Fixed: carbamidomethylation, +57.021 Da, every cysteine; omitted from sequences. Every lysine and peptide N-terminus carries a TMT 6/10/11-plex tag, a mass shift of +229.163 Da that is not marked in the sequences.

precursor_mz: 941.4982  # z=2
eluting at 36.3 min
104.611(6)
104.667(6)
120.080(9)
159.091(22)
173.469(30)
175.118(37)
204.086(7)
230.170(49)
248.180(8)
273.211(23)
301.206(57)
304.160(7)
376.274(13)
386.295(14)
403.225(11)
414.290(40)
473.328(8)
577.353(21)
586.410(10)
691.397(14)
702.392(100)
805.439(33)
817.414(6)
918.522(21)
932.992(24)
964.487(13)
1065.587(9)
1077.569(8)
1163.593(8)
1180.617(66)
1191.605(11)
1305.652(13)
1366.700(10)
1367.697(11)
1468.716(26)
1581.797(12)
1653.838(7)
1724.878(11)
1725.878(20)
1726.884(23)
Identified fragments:
ion	m/z
immonium F	120.08
immonium W	159.09
y1+	175.12
whole tag	230.17
a1+	273.21
b1+	301.21
y2+	304.16
a2+	386.30
y3+	403.23
b2+	414.29
b3+	577.35
b4+	691.40
y5+	702.39
b5+	805.44
y6+	817.41
b6+	918.52
precursor-NH3++	932.99
y7+	964.49
b7+	1065.59
y8+	1077.57
b8-NH3+	1163.59
b8+	1180.62
y9+	1191.61
y10+	1305.65
b9+	1366.70
b9+ iso1	1367.70
y11+	1468.72
y12+	1581.80
Peptide: AIYNNLFDWIVER, probability 0.90
Calculated monoisotopic mass: 1880.9988 Da; Precursor mass error: -9.0 ppm; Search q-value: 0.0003; Protein: Myosin-1 (CTHT_0058670, G0SCX1); Position in protein: 380-392; Organism: Chaetomium thermophilum; Observed mass: 1880.982 Da; Order taken from the database: none

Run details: The specimen is from Thermochaetoides thermophila. The sample: strain: CGMCC 3.17990; material: mycelium; medium: CCM medium; time: 3 days growth; temperature: 30, 50 and 55 °C mixed in one TMT set; fraction: 18. enzyme=trypsin. Instrument and fragmentation method: Q Exactive Plus, HCD.